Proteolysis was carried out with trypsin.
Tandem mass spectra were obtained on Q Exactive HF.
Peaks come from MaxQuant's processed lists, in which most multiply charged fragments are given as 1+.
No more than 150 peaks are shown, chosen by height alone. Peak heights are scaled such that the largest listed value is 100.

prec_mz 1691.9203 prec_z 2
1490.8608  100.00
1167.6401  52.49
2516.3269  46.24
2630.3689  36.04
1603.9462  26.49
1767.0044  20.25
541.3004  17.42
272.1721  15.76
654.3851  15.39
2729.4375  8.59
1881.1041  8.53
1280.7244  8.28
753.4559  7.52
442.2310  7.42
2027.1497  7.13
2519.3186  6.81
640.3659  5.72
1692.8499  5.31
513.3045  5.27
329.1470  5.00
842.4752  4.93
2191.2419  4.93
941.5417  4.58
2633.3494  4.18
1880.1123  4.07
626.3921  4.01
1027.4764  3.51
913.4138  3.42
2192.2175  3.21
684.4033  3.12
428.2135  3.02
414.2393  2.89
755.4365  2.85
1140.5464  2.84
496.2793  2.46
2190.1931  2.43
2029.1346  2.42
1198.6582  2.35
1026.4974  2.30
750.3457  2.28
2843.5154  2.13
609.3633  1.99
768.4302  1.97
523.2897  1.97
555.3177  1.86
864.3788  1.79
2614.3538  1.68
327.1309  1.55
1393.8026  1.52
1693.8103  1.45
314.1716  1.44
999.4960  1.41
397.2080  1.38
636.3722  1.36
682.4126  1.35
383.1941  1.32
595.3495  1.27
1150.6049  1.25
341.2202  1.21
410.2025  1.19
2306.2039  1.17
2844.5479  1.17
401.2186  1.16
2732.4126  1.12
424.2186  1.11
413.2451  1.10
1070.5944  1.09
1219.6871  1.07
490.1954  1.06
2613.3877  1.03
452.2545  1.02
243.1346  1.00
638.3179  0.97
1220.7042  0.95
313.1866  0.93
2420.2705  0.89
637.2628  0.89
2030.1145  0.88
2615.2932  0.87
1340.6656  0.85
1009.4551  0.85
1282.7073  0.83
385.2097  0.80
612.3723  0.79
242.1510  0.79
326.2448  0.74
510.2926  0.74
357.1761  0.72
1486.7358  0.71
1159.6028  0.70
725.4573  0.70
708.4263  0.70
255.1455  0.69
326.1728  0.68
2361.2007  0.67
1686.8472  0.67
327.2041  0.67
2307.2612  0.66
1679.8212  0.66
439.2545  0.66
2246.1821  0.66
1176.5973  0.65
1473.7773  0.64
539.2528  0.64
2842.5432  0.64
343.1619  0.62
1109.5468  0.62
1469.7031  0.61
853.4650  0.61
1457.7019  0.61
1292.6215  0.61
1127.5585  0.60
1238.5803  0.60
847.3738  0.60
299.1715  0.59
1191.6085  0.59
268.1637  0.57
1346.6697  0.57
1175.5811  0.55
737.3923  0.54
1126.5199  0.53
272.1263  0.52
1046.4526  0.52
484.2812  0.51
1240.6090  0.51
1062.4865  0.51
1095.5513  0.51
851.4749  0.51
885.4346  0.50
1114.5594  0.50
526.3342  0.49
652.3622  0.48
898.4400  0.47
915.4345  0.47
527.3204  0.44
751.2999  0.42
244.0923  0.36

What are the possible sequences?
GAAEIVLVNPNDYFLYLPLLPEVSAGILEPR 99%

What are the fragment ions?
AGI internal	242.1510
EI internal	243.1346
y2-17	255.1455
AAE internal	272.1263
y2	272.1721
AEI internal	314.1716
PEV internal	326.1728
IVL internal	326.2448
PND internal	327.1309
LVN internal	327.2041
b4	329.1470
AAEI internal	385.2097
y3	401.2186
b5-18	424.2186
LPEV internal	439.2545
b5	442.2310
PNDY internal	490.1954
y4-18	496.2793
a6	513.3045
b6-18	523.2897
DYFL internal	539.2528
b6	541.3004
y5-18	609.3633
a7	626.3921
b7-18	636.3722
PNDYF internal	637.2628
b7	654.3851
y6	684.4033
a8	725.4573
PNDYFL internal	750.3457
b8	753.4559
y7	755.4365
y8	842.4752
y9	941.5417
y10	1070.5944
y11-17	1150.6049
y11	1167.6401
b12-17	1176.5973
y12	1280.7244
y13	1393.8026
b14-17	1486.7358
y14	1490.8608
y15	1603.9462
y16	1767.0044
y17	1880.1123
y17 iso1	1881.1041
y18	2027.1497
y19	2190.1931
y22	2516.3269
y23-17	2613.3877
y23	2630.3689
y24	2729.4375
y25	2842.5432